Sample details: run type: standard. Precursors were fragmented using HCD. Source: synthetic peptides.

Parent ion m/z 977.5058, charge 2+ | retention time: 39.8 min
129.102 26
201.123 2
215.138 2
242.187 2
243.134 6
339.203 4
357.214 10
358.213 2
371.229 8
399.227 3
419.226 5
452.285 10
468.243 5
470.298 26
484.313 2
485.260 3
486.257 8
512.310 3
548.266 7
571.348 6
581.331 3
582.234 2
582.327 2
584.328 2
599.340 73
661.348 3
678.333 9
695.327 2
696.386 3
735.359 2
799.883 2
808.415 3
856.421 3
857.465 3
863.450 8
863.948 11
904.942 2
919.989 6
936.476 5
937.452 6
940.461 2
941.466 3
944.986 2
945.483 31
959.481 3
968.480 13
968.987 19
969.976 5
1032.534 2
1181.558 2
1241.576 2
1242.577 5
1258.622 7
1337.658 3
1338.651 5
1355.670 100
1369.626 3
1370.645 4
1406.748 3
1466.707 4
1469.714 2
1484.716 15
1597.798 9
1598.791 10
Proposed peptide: DLKLEPPEEEIIEGNTK
Estimated confidence: very strong, 99%
Mods: none; Chemical formula: C85H140N20O32; Theoretical neutral mass: 1952.9943 Da; Precursor error: +1.4 ppm; Intensity explained: 76%; Bond coverage: 10 of 16; Precursor neutral mass: 1952.997 Da; Order not fixed by the main ion series: P7-E8, E9-I11, G14-K17
Peak assignments: 129.102 y1-18, 201.123 a2, 215.138 int. LE-28, 242.187 int. LK, 243.134 int. LE, 339.203 b3-18, 357.214 b3, 371.229 int. KLE, 419.226 y4, 452.285 b4-18, 470.298 b4, 484.313 int. LKLE, 485.260 int. EEII, 548.266 y5, 571.348 a5, 581.331 b5-18, 599.340 b5, 661.348 y6, 678.333 y12^2, 695.327 int. PPEEEI, 696.386 b6, 863.450 y15^2, 863.948 y15^2 M+1, 919.989 y16^2, 968.987 parent-17^2, 1032.534 y9, 1241.576 y11-17, 1258.622 y11, 1337.658 y12-18, 1338.651 y12-17, 1355.670 y12, 1406.748 b12, 1466.707 y13-18, 1484.716 y13, 1597.798 y14, 1598.791 y14 M+1